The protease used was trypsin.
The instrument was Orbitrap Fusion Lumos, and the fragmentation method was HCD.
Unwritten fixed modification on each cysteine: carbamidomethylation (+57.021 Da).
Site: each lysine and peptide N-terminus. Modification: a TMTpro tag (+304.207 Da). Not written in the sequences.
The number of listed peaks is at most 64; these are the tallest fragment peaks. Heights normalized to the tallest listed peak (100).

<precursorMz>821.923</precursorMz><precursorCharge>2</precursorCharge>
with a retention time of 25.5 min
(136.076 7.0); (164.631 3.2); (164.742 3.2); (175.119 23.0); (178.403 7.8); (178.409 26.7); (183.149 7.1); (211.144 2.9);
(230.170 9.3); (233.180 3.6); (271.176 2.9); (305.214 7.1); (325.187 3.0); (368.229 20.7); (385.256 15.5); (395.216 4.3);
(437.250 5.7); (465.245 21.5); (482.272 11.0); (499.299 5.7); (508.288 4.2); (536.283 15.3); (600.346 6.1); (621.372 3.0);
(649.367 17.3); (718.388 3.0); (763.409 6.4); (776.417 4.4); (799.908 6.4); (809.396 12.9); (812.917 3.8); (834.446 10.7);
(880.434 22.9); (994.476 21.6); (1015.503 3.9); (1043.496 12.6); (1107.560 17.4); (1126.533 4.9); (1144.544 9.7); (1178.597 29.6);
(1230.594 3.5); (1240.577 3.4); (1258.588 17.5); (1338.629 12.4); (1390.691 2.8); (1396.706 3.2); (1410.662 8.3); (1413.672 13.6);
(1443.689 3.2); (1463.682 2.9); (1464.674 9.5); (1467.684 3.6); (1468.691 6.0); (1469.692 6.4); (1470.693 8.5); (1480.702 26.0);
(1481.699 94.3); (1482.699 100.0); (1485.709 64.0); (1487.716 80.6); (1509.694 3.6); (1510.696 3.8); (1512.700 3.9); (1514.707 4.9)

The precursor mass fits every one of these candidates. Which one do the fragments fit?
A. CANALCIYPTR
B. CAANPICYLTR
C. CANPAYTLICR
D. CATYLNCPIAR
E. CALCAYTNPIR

(E)
The b and y ions that match come to 10 for A, 5 for B, 5 for C, 5 for D and 17 for E.

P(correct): 99%
Peaks accounted for: {"y1": 175.119, "y3": 385.256, "y4": 499.299, "y5": 600.346, "y6": 763.409, "y7": 834.446, "y8": 994.476, "y9": 1107.560, "y10": 1178.597, "b1": 465.245, "b2": 536.283, "b3": 649.367, "b4": 809.396, "b5": 880.434, "b6": 1043.496, "b7": 1144.544, "b8": 1258.588, "y2-NH3": 271.176, "y3-NH3": 368.229, "y4-NH3": 482.272, "b7-H2O": 1126.533, "b8-H2O": 1240.577, "a1": 437.250, "a2": 508.288, "a3": 621.372, "a6": 1015.503, "a8": 1230.594, "prec-H2O²⁺": 812.917, "int. NPI": 325.187, "Imm-Y": 136.076, "tag ion": 305.214}